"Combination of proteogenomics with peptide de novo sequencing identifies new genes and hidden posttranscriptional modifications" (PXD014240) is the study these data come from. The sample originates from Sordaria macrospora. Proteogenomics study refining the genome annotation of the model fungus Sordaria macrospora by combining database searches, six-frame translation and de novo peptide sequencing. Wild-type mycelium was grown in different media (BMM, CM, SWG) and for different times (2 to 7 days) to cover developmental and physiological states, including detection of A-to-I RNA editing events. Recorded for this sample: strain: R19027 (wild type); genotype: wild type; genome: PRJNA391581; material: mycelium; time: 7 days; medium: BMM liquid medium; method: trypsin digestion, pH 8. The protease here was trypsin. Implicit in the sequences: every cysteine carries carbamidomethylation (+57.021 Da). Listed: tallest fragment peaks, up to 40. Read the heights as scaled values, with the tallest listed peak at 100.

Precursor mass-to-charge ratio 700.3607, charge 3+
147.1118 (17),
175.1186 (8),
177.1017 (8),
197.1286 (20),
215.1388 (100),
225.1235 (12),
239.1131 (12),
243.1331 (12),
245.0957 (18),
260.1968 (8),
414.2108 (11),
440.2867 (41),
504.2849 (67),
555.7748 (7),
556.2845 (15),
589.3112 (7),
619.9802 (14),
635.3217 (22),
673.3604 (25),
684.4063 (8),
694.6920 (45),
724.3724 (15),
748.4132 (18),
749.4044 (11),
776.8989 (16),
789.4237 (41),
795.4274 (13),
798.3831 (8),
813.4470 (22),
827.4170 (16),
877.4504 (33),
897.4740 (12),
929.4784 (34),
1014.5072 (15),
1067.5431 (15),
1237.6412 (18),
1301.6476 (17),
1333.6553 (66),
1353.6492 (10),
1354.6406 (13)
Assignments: 147.1118 [y1 +K]; 260.1968 [y2 +I]; 504.2849 [y4 +PM(ox)]; 635.3217 [y5 +M]; 748.4132 [y6 +L]; 877.4504 [y7 +E]; 1014.5072 [y8 +H]; 1301.6476 [y11 +SLS]; 243.1331 [b2 +EI]; 798.3831 [b14^2+]; 440.2867 [y4-CH4SO]; 684.4063 [y6-CH4SO]; 813.4470 [y7-CH4SO]; 225.1235 [b2-H2O]; 1067.5431 [b10-H2O]; 1333.6553 [b12-H2O]; 215.1388 [a2]; 694.6920 [prec-NH3^3+]; 239.1131 [internal-TH]; 245.0957 [internal-PM(ox)]
ID: EIGFTHISLSHELMPM(ox)IK 99%
Mods: oxidation on M16 | Calculated monoisotopic mass: 2098.0591 Da | Mass error: +0.5 ppm | Intensity explained: 64% | Taxon: Sordaria macrospora | Observed mass: 2098.060 Da